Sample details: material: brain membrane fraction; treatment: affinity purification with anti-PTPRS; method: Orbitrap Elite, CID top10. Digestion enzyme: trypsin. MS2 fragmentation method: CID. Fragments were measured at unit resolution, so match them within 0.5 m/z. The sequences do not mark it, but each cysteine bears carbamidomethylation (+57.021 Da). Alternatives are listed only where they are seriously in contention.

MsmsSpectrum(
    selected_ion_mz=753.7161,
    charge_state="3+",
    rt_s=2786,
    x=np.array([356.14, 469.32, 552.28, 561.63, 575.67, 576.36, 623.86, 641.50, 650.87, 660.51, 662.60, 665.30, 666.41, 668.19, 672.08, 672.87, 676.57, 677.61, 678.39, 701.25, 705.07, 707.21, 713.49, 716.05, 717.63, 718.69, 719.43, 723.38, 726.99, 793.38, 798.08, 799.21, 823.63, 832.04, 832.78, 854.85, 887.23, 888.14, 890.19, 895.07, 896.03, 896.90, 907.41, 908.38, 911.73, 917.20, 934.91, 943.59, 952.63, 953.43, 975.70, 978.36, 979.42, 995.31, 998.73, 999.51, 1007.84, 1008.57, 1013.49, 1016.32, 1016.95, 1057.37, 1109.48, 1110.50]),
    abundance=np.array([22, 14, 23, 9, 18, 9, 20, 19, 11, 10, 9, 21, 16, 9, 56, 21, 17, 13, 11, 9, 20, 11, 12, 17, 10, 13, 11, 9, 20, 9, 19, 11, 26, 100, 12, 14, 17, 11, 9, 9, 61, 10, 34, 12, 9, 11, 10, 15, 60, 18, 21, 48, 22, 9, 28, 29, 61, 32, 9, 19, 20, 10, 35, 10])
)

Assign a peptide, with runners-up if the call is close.
NIQIKPMSTHMANQINQYK
Assignment confidence: 0.99

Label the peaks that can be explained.
b3: 356.14
b4: 469.32
y4: 552.28
b10++: 575.67
y10++: 623.86
b11++: 641.50
y5: 665.30
y6: 793.38
b14++: 798.08
y14++: 832.04
b15++: 854.85
y15++: 896.03
y7: 907.41
y7 isotope: 908.38
y16++: 952.63
b17++: 975.70
y8: 978.36
y8 isotope: 979.42
b9: 1013.49
y17++: 1016.95
y9: 1109.48
y9 isotope: 1110.50

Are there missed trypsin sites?
No missed cleavages.

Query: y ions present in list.
y4, y5, y6, y7, y8, y9, y10, y14, y15, y16 and y17.

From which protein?
Calcium-activated potassium channel alpha subunit (Kcnma, Q8CF84, Rattus norvegicus), residues 44 to 62; the same sequence is also encoded elsewhere (other genes: 3).